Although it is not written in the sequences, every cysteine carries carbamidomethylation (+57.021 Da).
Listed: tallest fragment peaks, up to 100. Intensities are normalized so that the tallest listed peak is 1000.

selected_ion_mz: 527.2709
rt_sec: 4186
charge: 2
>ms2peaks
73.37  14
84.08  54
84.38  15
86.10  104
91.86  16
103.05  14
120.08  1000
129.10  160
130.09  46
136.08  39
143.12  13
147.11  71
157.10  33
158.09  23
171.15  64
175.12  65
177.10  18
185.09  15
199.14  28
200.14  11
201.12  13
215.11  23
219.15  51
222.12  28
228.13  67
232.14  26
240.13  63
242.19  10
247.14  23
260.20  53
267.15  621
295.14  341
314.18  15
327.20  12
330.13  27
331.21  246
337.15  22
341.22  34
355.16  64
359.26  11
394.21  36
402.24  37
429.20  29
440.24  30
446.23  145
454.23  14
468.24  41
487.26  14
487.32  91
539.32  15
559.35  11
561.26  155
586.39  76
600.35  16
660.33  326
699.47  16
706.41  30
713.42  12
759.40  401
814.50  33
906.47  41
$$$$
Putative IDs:
* FFVVDDVGR, 99%
Molecular formula: C49H72N12O14
Monoisotopic mass: 1052.5291 Da
Mass error: -1.8 ppm
Share of listed intensity explained: 76%
Bond coverage: 8 of 8
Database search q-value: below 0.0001
Residues the ladder does not order: none
Marked peaks: 120.08 = immonium F, 267.15 = a2+, 759.40 = y7+, 295.14 = b2+, 660.33 = y6+, 331.21 = y3+, 129.10 = int VG-CO, 561.26 = y5+, 446.23 = y4+, 175.12 = y1+, 171.15 = int VV-CO, 219.15 = int FV-CO, 906.47 = y8+, 394.21 = b3+, 157.10 = int VG, 429.20 = int VVDD, 199.14 = int VV, 330.13 = int VDD, 232.14 = y2+, 215.11 = y2-NH3+, 247.14 = int FV, 158.09 = y1-NH3+, 314.18 = y3-NH3+

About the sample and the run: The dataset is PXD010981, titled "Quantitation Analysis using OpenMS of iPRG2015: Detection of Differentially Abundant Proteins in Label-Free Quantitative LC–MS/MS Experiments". This sample is of Saccharomyces cerevisiae origin. Conditions of this sample: strain: S288c (ATCC 204508); material: tryptic digest of whole cells with spiked-in protein digests; spike-in mixture: sample 1. The protein sample was treated with trypsin for digestion. Instrument = Q Exactive; fragmentation = HCD.